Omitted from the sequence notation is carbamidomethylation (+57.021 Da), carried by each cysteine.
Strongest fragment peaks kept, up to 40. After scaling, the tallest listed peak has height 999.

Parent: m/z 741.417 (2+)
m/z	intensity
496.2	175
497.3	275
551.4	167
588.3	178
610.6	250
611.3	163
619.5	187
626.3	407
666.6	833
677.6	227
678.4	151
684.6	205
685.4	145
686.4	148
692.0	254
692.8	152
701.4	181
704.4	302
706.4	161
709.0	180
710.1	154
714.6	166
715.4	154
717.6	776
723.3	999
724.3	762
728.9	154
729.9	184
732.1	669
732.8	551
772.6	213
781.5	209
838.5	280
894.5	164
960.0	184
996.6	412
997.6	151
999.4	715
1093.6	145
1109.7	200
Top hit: IMQISAHLAQNKK, 0.99
Mods: none
Intensity explained: 27%
Bonds covered: 7 of 12
Source protein: 30S ribosomal protein S15 (CHLRE_06g264300v5, A8HWZ8)
Protein positions: 71-83
Precursor neutral mass: 1480.819 Da
Order taken from the database: I1-M2, S5-A6, A9-Q10, N11-K13
Peak assignments:
| m/z | ion |
|---|---|
| 588.3 | y5 |
| 701.4 | y6 |
| 838.5 | y7 |
| 996.6 | y9 |
| 1109.7 | y10 |
| 619.5 | y11++ |
| 781.5 | b7 |
| 894.5 | b8 |
| 1093.6 | b10 |
| 626.3 | b6-H2O |
| 732.1 | precursor-H2O++ |
| 997.6 | y9 iso1 |

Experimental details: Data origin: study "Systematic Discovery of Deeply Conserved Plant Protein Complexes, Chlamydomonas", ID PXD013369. Sample organism: Chlamydomonas reinhardtii. Sample conditions: run type: fraction series; material: whole cells; fraction: 50. Enzyme: trypsin. Fragment ions were generated by CID. The fragment scans are low resolution (about ±0.5 m/z).